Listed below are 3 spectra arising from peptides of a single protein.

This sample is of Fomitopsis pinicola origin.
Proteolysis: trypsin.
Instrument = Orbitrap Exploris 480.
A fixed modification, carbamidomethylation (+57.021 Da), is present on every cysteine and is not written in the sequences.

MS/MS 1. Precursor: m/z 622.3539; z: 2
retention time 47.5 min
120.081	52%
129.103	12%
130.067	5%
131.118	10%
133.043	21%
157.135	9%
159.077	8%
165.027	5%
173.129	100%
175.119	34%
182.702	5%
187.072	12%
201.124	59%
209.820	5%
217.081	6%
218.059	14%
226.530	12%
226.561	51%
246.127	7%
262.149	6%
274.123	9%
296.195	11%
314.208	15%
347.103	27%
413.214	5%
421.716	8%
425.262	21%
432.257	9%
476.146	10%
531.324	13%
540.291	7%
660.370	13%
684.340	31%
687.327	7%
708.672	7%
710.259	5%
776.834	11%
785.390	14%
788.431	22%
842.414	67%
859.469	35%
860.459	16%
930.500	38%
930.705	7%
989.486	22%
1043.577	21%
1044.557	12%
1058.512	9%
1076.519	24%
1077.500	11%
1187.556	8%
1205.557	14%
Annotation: 175.12 [y1]; 262.15 [y2]; 432.26 [y4]; 531.32 [y5]; 660.37 [y6]; 788.43 [y7]; 859.47 [y8]; 930.50 [y9]; 1043.58 [y10]; 201.12 [b2]; 314.21 [b3]; 421.72 [y8-NH3^2+]; 296.20 [b3-H2O]; 173.13 [a2]
Possible identities:
  SILAAQEVVASR, secure
Further peaks fit a co-eluting peptide: LSICGEESFGTGSDHIR (3+), giving 425.26 [y3]; 540.29 [y4]; 684.34 [y6]; 785.39 [y7]; 842.41 [y8]; 989.49 [y9]; 1076.52 [y10]; 1205.56 [y11]

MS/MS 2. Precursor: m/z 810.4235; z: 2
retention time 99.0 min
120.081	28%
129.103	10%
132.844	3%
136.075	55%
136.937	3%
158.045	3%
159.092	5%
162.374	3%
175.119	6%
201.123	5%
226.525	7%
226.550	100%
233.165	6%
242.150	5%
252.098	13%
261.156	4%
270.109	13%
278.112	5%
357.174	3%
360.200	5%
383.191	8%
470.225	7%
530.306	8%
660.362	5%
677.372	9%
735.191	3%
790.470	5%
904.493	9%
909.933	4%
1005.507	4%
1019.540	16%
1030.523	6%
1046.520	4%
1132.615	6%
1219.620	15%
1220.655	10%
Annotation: 175.12 [y1]; 360.20 [y3]; 530.31 [y5]; 677.37 [y6]; 790.47 [y7]; 904.49 [y8]; 1019.54 [y9]; 1132.62 [y10]; 1219.62 [y11]; 270.11 [b3-H2O]; 383.19 [b4-H2O]; 470.23 [b5-H2O]; 120.08 [immonium F]
Possible identities:
  [+42.0106]-ASSLSLDNLFGLQGR, secure

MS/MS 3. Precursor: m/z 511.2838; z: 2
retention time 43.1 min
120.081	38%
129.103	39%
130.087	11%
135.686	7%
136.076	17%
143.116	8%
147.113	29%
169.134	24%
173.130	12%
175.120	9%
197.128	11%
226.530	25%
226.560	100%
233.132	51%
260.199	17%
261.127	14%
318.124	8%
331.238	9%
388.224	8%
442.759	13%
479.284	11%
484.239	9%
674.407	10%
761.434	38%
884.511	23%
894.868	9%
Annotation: 147.11 [y1]; 260.20 [y2]; 331.24 [y3]; 674.41 [y6]; 761.43 [y7]; 261.13 [b2]; 129.10 [y1-H2O]; 130.09 [y1-NH3]; 197.13 [b2-CH4SO]; 233.13 [a2]; 479.28 [precursor-CH4SO^2+]
Possible identities:
  M[+15.9949]LSTELALK, secure

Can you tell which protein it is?
NAD-binding protein (FOMPIDRAFT_1028322, S8FRX4, Fomitopsis schrenkii).

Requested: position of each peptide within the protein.
ASSLSLDNLFGLQGR (2-16), SILAAQEVVASR (81-92), MLSTELALK (208-216).

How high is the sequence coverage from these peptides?
36 out of 299 residues (12%).